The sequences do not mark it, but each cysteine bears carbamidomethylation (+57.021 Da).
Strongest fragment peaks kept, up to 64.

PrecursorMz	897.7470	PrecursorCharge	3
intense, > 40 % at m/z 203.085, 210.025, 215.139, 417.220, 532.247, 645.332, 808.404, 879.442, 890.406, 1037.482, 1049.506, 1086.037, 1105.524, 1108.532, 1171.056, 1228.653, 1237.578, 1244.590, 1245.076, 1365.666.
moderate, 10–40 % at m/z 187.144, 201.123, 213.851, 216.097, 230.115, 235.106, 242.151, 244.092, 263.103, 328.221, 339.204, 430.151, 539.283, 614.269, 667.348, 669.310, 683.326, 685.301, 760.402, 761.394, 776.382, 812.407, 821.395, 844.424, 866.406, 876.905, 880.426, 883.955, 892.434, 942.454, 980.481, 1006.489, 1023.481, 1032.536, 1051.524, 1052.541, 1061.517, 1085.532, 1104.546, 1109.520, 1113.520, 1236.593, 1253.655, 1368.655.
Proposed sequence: AMFDQSQIQEFKEAFNMIDQNR at M+1 (fairly confident, 85%); or none of these (doubtful, 15%)
Chemical formula: C116H176N32O38S2
Monoisotopic mass: 2689.2265 Da
Share of listed intensity explained: 47%
Backbone bonds with an ion: 14 of 21
Precursor neutral mass: 2690.219 Da (M+1 peak)
Peak annotations: {"b2": 203.09, "internal QS": 216.10, "internal FD-CO": 235.11, "internal QI": 242.15, "internal DQ": 244.09, "internal FD": 263.10, "y3": 417.22, "y4": 532.25, "y5": 645.33, "y11^2": 683.33, "y6": 776.38, "y13^2": 821.40, "y14-NH3^2": 876.91, "y7": 890.41, "y8": 1037.48, "y17^2": 1049.51, "y18-H2O^2": 1104.55, "y9": 1108.53, "y18^2": 1113.52, "y19^2": 1171.06, "y10": 1237.58, "y20^2": 1244.59, "y11": 1365.67}

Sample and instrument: The sample was obtained from Homo sapiens. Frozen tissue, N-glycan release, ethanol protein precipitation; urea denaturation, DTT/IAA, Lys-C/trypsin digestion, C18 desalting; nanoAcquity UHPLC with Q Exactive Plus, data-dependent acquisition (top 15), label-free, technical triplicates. Experimental condition: material: lung tissue; clinical group: lung adenocarcinoma tumor; method: nanoLC-MS/MS, Q Exactive Plus, data-dependent, label-free. Ion dissociation was performed by HCD.